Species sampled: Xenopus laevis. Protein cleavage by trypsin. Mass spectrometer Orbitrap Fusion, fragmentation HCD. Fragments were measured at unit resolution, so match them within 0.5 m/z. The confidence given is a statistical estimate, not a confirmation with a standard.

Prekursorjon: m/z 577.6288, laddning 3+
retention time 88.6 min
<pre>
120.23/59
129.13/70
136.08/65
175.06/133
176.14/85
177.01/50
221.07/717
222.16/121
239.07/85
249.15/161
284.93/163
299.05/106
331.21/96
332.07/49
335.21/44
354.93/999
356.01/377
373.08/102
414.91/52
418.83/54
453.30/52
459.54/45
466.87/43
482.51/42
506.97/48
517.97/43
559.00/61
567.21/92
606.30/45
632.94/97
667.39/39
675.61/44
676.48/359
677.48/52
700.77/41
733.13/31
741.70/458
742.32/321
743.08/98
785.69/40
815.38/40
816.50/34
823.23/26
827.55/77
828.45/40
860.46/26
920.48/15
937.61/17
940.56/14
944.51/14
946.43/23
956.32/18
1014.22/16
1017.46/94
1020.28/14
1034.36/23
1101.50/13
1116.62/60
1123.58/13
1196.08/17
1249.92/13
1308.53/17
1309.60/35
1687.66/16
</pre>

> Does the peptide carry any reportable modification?
Negative.

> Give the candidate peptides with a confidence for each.
TFMSMVANLLYERR (0.99)

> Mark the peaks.
- 120.23: imm F
- 136.08: imm Y
- 175.06: y(1)
- 221.07: a(2)
- 249.15: b(2)
- 331.21: y(2)
- 482.51: y(7)^2+
- 517.97: y(8)^2+
- 567.21: y(9)^2+
- 606.30: y(4)-17
- 632.94: y(10)^2+
- 667.39: y(11)-18^2+
- 676.48: y(11)^2+
- 700.77: b(12)^2+
- 741.70: y(12)^2+
- 815.38: y(13)^2+
- 946.43: y(7)-17
- 1017.46: y(8)-17
- 1116.62: y(9)-17

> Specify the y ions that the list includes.
y1, y2, y7, y8, y9, y10, y11, y12 and y13.

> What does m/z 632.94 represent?
The peak at m/z 632.94 is the ion y(10)^2+, which here means the last 10 residues (MVANLLYERR), charge 2+.

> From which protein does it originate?
Proteasome subunit beta (psmb3.S, Q5PQ24), residues 86 to 99; number of other genes with the same peptide: 1.